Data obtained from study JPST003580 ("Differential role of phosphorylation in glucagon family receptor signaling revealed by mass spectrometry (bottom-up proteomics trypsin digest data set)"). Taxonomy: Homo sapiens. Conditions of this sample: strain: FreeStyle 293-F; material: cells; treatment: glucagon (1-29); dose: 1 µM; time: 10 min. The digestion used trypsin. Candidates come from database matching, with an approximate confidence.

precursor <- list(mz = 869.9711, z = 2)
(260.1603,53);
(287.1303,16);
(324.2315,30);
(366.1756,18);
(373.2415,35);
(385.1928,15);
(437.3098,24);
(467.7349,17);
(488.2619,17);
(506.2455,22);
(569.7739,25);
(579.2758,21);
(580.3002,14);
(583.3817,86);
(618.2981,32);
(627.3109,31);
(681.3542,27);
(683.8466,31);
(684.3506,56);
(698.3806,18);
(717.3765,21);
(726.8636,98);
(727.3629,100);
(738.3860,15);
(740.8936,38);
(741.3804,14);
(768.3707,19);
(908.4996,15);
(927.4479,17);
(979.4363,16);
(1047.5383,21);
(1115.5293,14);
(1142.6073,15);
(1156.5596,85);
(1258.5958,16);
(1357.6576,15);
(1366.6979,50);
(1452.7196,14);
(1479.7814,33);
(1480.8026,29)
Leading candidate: RLEGIENDTQPILLQ (probable)
Formula: C75H127N21O26 | Monoisotopic mass: 1737.9261 Da | Precursor mass error: +0.9 ppm | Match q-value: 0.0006 | Source protein: Supervillin (SVIL, O95425) | Residues: 10-24 | Protein's organism: Homo sapiens | Neutral mass: 1737.928 Da | Residues whose order the peaks leave open: R1-E6, N7-D8, T9-Q10, L14-Q15
Ion assignments: 260.1603 y2+, 373.2415 y3+, 583.3817 y5+, 698.3806 b6+, 927.4479 b8+, 1156.5596 b10+, 627.3109 b11++, 1366.6979 b12+, 683.8466 b12++, 1479.7814 b13+, 1452.7196 y13-NH3+, 681.3542 b6-NH3+, 506.2455 b9-NH3++, 569.7739 b10-H2O++, 618.2981 b11-H2O++, 437.3098 PILL internal